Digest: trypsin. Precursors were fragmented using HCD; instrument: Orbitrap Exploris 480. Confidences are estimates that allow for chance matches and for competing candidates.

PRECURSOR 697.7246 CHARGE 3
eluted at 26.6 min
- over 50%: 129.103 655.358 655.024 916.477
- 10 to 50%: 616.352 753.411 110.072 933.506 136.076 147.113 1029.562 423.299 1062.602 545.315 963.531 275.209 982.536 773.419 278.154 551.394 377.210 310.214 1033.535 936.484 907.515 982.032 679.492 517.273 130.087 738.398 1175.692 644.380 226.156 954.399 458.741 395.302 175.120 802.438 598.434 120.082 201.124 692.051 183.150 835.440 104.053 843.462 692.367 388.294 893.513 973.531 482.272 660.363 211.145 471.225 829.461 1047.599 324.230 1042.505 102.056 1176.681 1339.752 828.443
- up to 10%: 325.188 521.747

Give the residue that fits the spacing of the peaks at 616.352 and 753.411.
The separation is 137.059, consistent with histidine (H) at residue mass 137.059.

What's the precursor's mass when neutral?
(m/z − 1.00728) × 3 = 2090.152 Da.

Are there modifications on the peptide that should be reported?
The answer is no.

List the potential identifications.
KPPINLENGVIYHAGPIMK, 99%

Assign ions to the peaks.
  129.103 y1-18
  655.358 y18^3 isotope
  655.024 y18^3
  916.477 y8
  616.352 y6
  753.411 y7
  110.072 H immonium
  933.506 y17^2
  136.076 Y immonium
  147.113 y1
  1029.562 y9
  1062.602 b10
  545.315 y5
  963.531 b9
  982.536 y18^2 isotope
  278.154 y2
  377.210 y7^2
  907.515 b17^2
  982.032 y18^2
  130.087 y1-17
  1175.692 b11
  226.156 b2
  458.741 y8^2
  802.438 b15^2
  692.051 precursor-17^3
  183.150 internal-PI-28
  104.053 M immonium
  482.272 b9^2
  211.145 internal-PI
  471.225 internal-NLEN
  102.056 E immonium
  828.443 y15^2
  325.188 internal-PIN